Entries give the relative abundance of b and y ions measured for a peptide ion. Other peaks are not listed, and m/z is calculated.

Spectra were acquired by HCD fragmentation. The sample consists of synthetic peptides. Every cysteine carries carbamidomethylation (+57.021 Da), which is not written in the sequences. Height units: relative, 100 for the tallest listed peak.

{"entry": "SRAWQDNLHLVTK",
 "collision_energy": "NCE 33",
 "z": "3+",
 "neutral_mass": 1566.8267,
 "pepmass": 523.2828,
 "mz": [147.113, 244.140, 248.160, 299.190, 315.178, 347.229, 355.732, 372.675, 412.753, 429.696, 460.313, 470.267, 486.238, 501.257, 554.768, 597.372, 611.310, 629.315, 660.844, 662.854, 710.456, 744.342, 824.499, 858.385, 939.526, 971.469, 1108.528],
 "intensity": [40, 7, 36, 20, 6, 19, 9, 6, 8, 6, 28, 4, 7, 26, 100, 41, 44, 18, 18, 1, 10, 43, 7, 47, 10, 49, 5],
 "ion": ["y1", "b2", "y2", "y5 2+", "b3", "y3", "y6 2+", "b6 2+", "y7 2+", "b7 2+", "y4", "y8 2+", "b8 2+", "b4", "b9 2+", "y5", "b10 2+", "b5", "b11 2+", "y11 2+", "y6", "b6", "y7", "b7", "y8", "b8", "b9"]}

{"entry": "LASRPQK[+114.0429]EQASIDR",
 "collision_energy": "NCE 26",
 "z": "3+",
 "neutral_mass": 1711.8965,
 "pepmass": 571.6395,
 "mz": [175.119, 185.128, 428.262, 448.259, 490.262, 512.780, 561.299, 576.810, 612.328, 643.328, 653.373, 689.358, 764.895, 769.900, 800.414, 818.400],
 "intensity": [16, 25, 12, 19, 42, 23, 48, 31, 26, 19, 9, 26, 100, 12, 81, 14],
 "ion": ["y1", "b2", "b4", "b7 2+", "y4", "b8 2+", "y5", "b9 2+", "b10 2+", "y10 2+", "b6", "y6", "y12 2+", "b13 2+", "y13 2+", "y7"]}

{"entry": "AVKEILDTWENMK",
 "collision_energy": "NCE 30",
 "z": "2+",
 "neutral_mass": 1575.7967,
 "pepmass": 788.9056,
 "mz": [147.113, 171.113, 278.153, 299.208, 392.196, 428.250, 521.239, 541.334, 654.419, 703.853, 707.318, 753.387, 769.445, 808.366, 870.493, 923.393, 1036.477, 1149.561, 1185.615, 1278.604, 1406.698],
 "intensity": [13, 17, 6, 11, 18, 43, 8, 23, 13, 100, 14, 10, 7, 31, 2, 47, 74, 55, 4, 53, 12],
 "ion": ["y1", "b2", "y2", "b3", "y3", "b4", "y4", "b5", "b6", "y11 2+", "y5", "y12 2+", "b7", "y6", "b8", "y7", "y8", "y9", "b10", "y10", "y11"]}

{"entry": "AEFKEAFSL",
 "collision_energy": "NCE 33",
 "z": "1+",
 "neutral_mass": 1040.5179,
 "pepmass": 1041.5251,
 "mz": [201.087, 219.134, 348.155, 476.250, 605.293, 676.330, 694.377, 823.398, 841.445, 910.430],
 "intensity": [67, 4, 35, 57, 100, 77, 20, 23, 11, 9],
 "ion": ["b2", "y2", "b3", "b4", "b5", "b6", "y6", "b7", "y7", "b8"]}